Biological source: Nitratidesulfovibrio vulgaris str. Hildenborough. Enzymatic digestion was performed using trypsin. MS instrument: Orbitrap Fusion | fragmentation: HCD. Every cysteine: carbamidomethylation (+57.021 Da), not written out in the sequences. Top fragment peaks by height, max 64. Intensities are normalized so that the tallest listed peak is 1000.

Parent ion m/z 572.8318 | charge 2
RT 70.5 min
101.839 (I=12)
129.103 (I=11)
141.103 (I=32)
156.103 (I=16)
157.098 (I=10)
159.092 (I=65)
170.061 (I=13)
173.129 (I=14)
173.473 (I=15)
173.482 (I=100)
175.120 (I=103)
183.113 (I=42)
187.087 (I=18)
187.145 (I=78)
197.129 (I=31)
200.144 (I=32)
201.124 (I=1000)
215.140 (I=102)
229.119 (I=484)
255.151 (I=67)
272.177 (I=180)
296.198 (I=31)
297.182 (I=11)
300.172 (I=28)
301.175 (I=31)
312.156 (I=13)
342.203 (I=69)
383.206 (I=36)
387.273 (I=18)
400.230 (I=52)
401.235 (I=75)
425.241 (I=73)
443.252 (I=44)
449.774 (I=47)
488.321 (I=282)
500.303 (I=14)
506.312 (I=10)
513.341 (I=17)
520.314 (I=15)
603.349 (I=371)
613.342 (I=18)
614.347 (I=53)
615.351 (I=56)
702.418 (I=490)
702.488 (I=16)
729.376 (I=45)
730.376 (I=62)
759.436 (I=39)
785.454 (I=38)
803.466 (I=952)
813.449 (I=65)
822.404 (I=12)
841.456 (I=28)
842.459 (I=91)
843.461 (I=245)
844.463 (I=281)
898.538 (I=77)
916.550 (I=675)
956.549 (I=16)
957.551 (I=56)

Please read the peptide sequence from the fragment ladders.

Precursor neutral mass is 1143.649 Da (m/z 572.8318, charge state 2+).

Take water plus a proton (19.018) as the start and read the y series from the C-terminus:
y1 175.120: +156.102 = R
y3 387.273: +212.153 = a gap that could be L/I + V
y4 488.321: +101.048 = T
y5 603.349: +115.028 = D
y6 702.418: +99.069 = V
y7 803.466: +101.048 = T
y8 916.550: +113.084 = L/I
From the end of the y ladder to the whole peptide (MH+): 228.11 = a gap that could be D + L/I, or E + V, or M + P

b series from the N-terminal end, starting value H+ (1.007):
b2 229.119: +228.112 = a gap that could be D + L/I, or E + V, or M + P
b3 342.203: +113.084 = L/I
b4 443.252: +101.049 = T

Partial sequence: {228.112}LTVDT{212.153}R. I and L are not distinguished.

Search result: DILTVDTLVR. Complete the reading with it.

The gap of 228.112 is DI, calculated 228.111.
The gap of 212.153 is LV, calculated 212.152.
Total: 1143.650 Da calculated, 1143.649 Da from the precursor.

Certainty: confident, 99%
Interpreted peaks: 175.120 = y1, 387.273 = y3, 488.321 = y4, 603.349 = y5, 702.418 = y6, 803.466 = y7, 916.550 = y8, 229.119 = b2, 342.203 = b3, 443.252 = b4, 785.454 = y7-H2O, 898.538 = y8-H2O, 449.774 = y8-H2O²⁺, 506.312 = y9-H2O²⁺, 425.241 = b4-H2O, 201.124 = a2, 187.145 = int LT-CO, 197.129 = int LT-H2O, 215.140 = int LT